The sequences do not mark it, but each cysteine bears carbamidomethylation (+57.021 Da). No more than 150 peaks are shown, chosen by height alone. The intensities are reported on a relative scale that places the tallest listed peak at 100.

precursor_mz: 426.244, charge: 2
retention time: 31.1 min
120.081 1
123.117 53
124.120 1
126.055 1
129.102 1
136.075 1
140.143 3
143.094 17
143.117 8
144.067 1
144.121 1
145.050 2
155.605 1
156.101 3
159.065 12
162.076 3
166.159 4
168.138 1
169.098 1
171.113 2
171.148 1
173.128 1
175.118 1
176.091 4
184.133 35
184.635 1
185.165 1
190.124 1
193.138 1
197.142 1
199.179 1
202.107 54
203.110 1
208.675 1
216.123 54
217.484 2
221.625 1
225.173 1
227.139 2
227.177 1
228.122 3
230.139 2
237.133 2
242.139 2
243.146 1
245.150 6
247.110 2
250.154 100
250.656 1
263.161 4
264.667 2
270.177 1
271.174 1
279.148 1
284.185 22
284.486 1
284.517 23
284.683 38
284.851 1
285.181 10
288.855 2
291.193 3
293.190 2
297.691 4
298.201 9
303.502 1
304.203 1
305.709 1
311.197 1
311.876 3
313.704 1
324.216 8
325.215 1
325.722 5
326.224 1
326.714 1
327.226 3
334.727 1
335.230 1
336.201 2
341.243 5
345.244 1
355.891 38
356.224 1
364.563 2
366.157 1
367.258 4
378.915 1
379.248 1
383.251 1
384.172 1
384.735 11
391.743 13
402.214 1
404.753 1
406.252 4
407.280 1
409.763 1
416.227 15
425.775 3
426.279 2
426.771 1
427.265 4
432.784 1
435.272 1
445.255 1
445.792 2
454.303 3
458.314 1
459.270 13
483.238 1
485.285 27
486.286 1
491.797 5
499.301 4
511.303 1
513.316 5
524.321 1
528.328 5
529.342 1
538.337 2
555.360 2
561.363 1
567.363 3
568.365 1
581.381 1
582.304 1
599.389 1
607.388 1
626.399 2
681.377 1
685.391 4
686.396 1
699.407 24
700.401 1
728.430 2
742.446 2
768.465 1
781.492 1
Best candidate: GLVVVHPM [0.65]; anything else [0.35]
Identified fragments: 247.110 -> y2, 384.172 -> y3, 483.238 -> y4, 582.304 -> y5, 681.377 -> y6, 171.113 -> b2, 270.177 -> b3, 366.157 -> y3-H2O, 143.117 -> a2, 144.121 -> a2 isotope

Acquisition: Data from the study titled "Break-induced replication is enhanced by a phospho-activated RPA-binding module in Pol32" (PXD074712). The study covers Escherichia coli and Saccharomyces cerevisiae. Conditions of this sample: material: recombinant Trx-Pol32 RBM (aa 248-264) fusion protein expressed in E. coli; treatment: in vitro kinase reaction with TAP-tagged Cdc7. Proteins were proteolysed with trypsin. MS/MS on Orbitrap Exploris 480, fragmentation by HCD.